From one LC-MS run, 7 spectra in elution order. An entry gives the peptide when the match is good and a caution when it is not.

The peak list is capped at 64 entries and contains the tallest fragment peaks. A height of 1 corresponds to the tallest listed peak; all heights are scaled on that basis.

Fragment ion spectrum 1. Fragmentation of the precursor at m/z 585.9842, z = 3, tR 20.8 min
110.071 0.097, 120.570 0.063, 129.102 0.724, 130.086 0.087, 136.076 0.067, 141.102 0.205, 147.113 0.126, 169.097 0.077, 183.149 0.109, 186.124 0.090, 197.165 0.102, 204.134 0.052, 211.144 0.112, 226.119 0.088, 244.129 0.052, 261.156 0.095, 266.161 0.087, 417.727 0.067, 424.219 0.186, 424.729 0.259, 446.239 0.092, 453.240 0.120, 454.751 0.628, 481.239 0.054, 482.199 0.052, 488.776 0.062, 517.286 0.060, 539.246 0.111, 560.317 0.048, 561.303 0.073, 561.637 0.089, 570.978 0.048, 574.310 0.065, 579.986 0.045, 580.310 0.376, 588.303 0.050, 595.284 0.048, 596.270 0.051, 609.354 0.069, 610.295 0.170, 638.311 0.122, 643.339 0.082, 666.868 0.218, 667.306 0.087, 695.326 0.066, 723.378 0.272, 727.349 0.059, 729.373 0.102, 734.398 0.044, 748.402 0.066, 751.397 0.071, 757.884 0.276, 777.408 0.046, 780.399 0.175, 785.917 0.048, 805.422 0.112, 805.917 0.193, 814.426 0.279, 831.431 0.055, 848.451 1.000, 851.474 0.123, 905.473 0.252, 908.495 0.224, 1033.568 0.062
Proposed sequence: K[Carbamidomethyl]LSQEHKPLVDYNK
How sure: less likely
Other contenders: KLSQEHK[Carbamidomethyl]PLVDYNK (less likely); [Carbamidomethyl]-KLSQEHKPLVDYNK (less likely)
Too few site-determining ions to place the modification firmly.
Peaks accounted for for the leading candidate: 110.071 Imm-H, 129.102 y1-18, 130.086 y1-17, 136.076 Imm-Y, 141.102 b2-18^2, 147.113 y1, 183.149 internal PL-28, 211.144 internal PL, 244.129 y2-17, 261.156 y2, 266.161 internal HK, 424.219 y3, 424.729 y7^2, 446.239 b7-17^2, 454.751 b7^2, 482.199 internal SQEH, 488.776 y8^2, 539.246 y4, 579.986 prec-18^3, 580.310 prec-17^3, 588.303 internal PLVDY, 609.354 b10^2, 638.311 y5, 643.339 b5, 666.868 b11^2, 729.373 y12^2, 748.402 b12^2, 751.397 y6, 777.408 y13-17^2, 780.399 b6, 785.917 y13^2, 805.422 b13^2, 805.917 b13^2 M+1, 831.431 y7-17, 848.451 y7, 908.495 b7

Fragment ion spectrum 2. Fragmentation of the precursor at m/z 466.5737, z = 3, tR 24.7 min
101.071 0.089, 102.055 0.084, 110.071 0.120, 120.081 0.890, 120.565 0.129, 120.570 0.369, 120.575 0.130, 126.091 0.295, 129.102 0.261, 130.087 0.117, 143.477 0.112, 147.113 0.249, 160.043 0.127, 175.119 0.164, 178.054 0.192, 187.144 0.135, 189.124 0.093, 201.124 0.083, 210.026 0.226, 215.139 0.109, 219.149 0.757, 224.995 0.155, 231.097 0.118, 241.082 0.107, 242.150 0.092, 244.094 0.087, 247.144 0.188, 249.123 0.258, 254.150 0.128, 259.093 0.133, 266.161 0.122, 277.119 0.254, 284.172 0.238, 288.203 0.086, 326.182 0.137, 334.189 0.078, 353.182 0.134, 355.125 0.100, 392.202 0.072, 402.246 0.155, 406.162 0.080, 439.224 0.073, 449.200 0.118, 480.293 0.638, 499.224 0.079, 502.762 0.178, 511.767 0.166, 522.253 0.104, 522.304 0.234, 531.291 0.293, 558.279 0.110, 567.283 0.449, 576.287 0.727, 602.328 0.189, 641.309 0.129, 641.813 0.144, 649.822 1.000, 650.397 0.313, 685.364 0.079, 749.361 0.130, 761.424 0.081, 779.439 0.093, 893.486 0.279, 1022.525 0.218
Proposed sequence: VFEENEK[Acetyl]PVHK
How sure: highly likely
Peaks accounted for: 102.055 Imm-E, 110.071 Imm-H, 120.081 Imm-F, 126.091 Imm-K(ac)-17, 129.102 y1-18, 130.087 y1-17, 147.113 y1, 219.149 a2, 231.097 internal EE-28, 241.082 internal EE-18, 244.094 internal EN, 247.144 b2, 249.123 internal FE-28, 259.093 internal EE, 266.161 y2-18, 277.119 internal FE, 284.172 y2, 334.189 internal PVH, 406.162 internal FEE, 480.293 y4, 502.762 y8-18^2, 511.767 y8^2, 567.283 y9-18^2, 576.287 y9^2, 641.309 y10-17^2, 641.813 y10-17^2 M+1, 649.822 y10^2, 650.397 y5, 761.424 y6-18, 779.439 y6, 893.486 y7, 1022.525 y8

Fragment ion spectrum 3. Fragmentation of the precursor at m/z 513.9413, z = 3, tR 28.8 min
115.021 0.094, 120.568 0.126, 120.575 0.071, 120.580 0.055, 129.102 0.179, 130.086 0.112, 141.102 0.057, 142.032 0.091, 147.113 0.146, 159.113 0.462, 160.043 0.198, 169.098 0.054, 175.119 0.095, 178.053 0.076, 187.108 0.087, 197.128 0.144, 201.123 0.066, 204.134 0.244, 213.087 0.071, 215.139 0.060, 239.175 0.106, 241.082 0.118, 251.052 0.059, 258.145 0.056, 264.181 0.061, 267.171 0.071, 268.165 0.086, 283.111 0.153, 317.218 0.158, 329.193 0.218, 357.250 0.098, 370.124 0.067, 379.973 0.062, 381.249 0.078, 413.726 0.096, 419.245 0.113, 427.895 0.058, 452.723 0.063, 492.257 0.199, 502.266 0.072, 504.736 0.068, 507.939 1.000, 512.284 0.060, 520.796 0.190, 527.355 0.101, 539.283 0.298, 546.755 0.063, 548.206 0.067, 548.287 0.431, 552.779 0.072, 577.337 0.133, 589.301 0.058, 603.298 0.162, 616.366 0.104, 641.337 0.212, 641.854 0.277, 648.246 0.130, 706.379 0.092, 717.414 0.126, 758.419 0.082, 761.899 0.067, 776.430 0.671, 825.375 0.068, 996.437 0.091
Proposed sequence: no peptide assigned

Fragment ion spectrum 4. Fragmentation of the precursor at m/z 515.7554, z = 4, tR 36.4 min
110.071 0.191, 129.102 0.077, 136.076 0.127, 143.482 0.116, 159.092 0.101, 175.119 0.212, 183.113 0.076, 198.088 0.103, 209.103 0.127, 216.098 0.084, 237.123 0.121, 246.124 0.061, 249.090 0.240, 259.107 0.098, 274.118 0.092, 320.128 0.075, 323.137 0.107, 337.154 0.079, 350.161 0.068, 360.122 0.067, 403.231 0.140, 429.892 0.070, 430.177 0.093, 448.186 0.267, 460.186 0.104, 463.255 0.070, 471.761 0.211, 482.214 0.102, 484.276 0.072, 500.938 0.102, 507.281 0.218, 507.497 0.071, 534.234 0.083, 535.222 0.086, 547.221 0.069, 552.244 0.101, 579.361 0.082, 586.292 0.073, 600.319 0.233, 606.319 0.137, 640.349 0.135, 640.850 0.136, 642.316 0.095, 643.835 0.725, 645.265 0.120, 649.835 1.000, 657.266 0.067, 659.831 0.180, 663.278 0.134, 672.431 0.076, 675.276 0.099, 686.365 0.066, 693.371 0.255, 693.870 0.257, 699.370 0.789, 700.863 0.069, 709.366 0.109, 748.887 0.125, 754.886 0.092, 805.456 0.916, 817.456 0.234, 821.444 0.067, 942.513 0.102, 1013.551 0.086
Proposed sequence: [Formyl]-MTAQSQVSWAHPEYIKR
How sure: more likely than not
Other contenders: MT[Formyl]AQSQVSWAHPEYIKR (less likely)
Too few site-determining ions to place the modification firmly.
Peaks accounted for for the leading candidate: 110.071 Imm-H, 136.076 Imm-Y, 159.092 Imm-W, 175.119 y1, 403.231 y6^2, 460.186 b4, 471.761 y7^2, 482.214 internal SWAH, 507.281 y8^2, 547.221 b5, 579.361 y4, 600.319 y9^2, 643.835 y10^2, 657.266 b6-18, 675.276 b6, 693.371 y11^2, 693.870 y11^2 M+1, 748.887 y12-17^2, 805.456 y6, 942.513 y7, 1013.551 y8

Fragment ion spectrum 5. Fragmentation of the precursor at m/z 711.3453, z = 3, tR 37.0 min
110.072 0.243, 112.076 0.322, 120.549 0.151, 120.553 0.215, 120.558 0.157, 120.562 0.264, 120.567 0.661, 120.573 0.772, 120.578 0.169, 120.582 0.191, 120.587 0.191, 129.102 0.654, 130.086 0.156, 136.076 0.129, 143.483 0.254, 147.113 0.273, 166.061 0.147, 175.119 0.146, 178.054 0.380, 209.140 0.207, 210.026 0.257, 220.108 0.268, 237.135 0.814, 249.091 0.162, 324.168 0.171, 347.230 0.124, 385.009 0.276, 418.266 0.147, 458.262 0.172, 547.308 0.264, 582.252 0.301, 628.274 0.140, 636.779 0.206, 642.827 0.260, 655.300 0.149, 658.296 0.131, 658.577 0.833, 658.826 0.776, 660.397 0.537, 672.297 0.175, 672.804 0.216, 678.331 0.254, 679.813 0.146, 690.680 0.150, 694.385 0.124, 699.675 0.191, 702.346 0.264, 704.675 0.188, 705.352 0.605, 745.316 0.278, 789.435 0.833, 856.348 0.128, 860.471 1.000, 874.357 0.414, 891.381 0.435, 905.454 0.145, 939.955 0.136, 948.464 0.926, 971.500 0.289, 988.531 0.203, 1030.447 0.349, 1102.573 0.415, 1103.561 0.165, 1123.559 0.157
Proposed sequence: VHSEEYEK[Formyl]NQAEIEATVK
How sure: highly likely
Peaks accounted for: 110.072 Imm-H, 129.102 y1-18, 130.086 y1-17, 136.076 Imm-Y, 147.113 y1, 209.140 a2, 237.135 b2, 324.168 b3, 347.230 y3, 418.266 y4, 547.308 y5, 582.252 b5, 636.779 b10^2, 660.397 y6, 672.297 b11^2, 672.804 b11^2 M+1, 745.316 b6, 789.435 y7, 856.348 b7-18, 860.471 y8, 874.357 b7, 971.500 y9-17, 988.531 y9, 1030.447 b8, 1102.573 y10

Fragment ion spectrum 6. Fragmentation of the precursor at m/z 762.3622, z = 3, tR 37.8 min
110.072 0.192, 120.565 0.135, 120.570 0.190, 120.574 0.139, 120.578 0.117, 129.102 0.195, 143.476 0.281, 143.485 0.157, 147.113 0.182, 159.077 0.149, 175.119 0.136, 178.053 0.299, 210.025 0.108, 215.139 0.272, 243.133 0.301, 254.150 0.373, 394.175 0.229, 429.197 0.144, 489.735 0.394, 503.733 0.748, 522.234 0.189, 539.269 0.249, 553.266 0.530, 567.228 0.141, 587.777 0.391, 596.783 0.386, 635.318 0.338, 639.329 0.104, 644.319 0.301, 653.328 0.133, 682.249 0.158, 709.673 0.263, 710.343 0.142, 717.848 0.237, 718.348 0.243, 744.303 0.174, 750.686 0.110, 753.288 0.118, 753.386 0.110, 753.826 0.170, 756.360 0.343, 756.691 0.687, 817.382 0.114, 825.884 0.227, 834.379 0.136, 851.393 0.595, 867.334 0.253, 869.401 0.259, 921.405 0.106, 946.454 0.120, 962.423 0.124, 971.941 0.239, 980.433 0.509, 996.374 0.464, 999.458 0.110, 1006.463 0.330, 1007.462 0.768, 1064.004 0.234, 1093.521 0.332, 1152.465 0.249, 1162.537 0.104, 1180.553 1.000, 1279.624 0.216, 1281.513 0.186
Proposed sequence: GTIAN[Ammonia-loss]DKGEHVSIESEIQSC[Carbamidomethyl]K
How sure: more likely than not
Peaks accounted for: 110.072 Imm-H, 129.102 y1-18, 147.113 y1, 159.077 b2, 215.139 internal TI, 243.133 internal IE, 254.150 b3-18, 394.175 y3, 503.733 b10^2, 522.234 y4, 553.266 b11^2, 587.777 b12-18^2, 596.783 b12^2, 635.318 y5, 644.319 b13-18^2, 653.328 b13^2, 709.673 y19^3, 717.848 b14^2, 718.348 b14^2 M+1, 756.360 prec-18^3, 756.691 prec-17^3, 825.884 b16^2, 851.393 y7, 869.401 b9, 946.454 b18^2, 962.423 y8-18, 971.941 y17^2, 980.433 y8, 1006.463 b10, 1007.462 y18^2, 1064.004 y19^2, 1093.521 y9, 1162.537 y10-18, 1180.553 y10, 1279.624 y11

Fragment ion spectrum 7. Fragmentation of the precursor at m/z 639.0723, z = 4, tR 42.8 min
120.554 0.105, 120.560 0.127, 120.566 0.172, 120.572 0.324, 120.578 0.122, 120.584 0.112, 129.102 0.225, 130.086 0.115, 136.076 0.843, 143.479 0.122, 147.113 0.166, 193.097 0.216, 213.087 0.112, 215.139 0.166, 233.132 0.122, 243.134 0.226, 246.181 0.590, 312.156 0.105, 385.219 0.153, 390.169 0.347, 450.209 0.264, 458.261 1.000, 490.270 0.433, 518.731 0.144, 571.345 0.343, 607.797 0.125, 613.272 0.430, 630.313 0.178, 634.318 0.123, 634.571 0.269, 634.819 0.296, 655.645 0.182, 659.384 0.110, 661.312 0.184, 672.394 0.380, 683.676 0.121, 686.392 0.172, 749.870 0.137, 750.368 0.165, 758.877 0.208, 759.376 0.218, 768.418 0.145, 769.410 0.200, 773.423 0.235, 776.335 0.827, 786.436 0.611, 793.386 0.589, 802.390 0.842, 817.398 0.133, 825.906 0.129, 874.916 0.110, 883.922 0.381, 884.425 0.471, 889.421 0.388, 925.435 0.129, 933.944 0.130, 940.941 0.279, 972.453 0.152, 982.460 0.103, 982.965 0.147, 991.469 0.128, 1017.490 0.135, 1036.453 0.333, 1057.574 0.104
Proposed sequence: KTM[Oxidation]IPVSEN[Deamidated]ARNASSYNTLPDVK via the M+1 peak
How sure: more likely than not
Other contenders: KTM[Oxidation]IPVSENARN[Deamidated]ASSYNTLPDVK via the M+1 peak (less likely)
Peaks accounted for for the leading candidate: 129.102 y1-18, 130.086 y1-17, 136.076 Imm-Y, 147.113 y1, 213.087 internal PD, 215.139 internal TL, 246.181 y2, 312.156 internal PDV, 458.261 y4, 490.270 b4, 571.345 y5, 634.318 prec-18^4, 634.571 prec-17^4, 634.819 prec-17^4 M+1, 661.312 b18^3, 672.394 y6, 686.392 b6, 749.870 b14-18^2, 750.368 b14-17^2, 758.877 b14^2, 759.376 b14^2 M+1, 768.418 y7-18, 769.410 y7-17, 773.423 b7, 786.436 y7, 793.386 b15-18^2, 802.390 b15^2, 817.398 y15-17^2, 825.906 y15^2, 874.916 b16-18^2, 883.922 b16^2, 884.425 b16^2 M+1, 925.435 y17-17^2, 933.944 y17^2, 940.941 b17^2, 982.460 b18-18^2, 982.965 b18-18^2 M+1, 991.469 b18^2, 1017.490 b9

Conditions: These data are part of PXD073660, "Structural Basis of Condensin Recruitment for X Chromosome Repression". The biological source of the sample is Caenorhabditis elegans. The study asks how the C. elegans dosage compensation condensin IDC is recruited to the X chromosomes and identifies SDC-3 as an adaptor binding the DPY-27 elbow. Purified recombinant condensin IDC subcomplexes and SDC-3 fragments were cross-linked with BS3 and analysed by cross-linking mass spectrometry to support cryo-EM structural modelling. Recorded for this sample: treatment: BS3 cross-linking; dose: 0.5 mM BS3; extract: in-gel trypsin digest of cross-linked bands. Enzyme used for proteolysis: trypsin. Instrument = Orbitrap Ascend.